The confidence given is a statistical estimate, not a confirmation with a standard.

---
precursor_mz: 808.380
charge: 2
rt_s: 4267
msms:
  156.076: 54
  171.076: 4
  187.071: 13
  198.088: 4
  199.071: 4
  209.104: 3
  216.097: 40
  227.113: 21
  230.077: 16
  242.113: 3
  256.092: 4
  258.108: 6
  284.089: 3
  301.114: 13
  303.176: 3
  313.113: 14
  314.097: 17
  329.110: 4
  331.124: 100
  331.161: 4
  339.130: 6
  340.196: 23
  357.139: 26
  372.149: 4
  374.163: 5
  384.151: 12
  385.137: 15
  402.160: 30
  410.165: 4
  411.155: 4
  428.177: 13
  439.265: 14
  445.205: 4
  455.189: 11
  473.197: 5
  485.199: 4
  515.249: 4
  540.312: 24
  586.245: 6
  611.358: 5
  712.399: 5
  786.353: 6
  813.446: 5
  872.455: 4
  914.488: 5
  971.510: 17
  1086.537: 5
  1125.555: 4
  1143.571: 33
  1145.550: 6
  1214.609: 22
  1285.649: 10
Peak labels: y1 156.076, y2 227.113, y3 340.196, y4 439.265, y5 540.312, y6 611.358, y7 712.399, y8 813.446, y9 914.488, y10 971.510, y11 1086.537, y12 1143.571, y13 1214.609, y14 1285.649, b2 216.097, b3 331.124, b4 402.160, b5 473.197, y2-H2O 209.104, y12-H2O 1125.555, b2-H2O 198.088, b2-NH3 199.071, b3-H2O 313.113, b3-NH3 314.097, b4-H2O 384.151, b4-NH3 385.137, b5-H2O 455.189, a4 374.163, a5 445.205, int(DA) 187.071, int(ND) 230.077, int(DAA) 258.108, int(NDA) 301.114, int(NDAA) 372.149
Proposed peptides: {"TNDAAGDGTTTATVLAH": 0.99}
PTMs: none
Formula: C65H106N20O28
Share of listed intensity explained: 84%
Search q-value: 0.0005
Cleavage: one end was not made by the enzyme

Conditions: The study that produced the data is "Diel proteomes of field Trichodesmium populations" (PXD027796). Hand-picked colonies rinsed in filtered seawater, collected on 0.2 µm filters and flash frozen; SDS protein extraction, tube-gel trypsin digestion; 4 h C18 nanoLC gradient on a Q Exactive HF, MS1 m/z 380-1280, data-dependent acquisition. The proteins were cleaved with trypsin. Instrument: Q Exactive HF.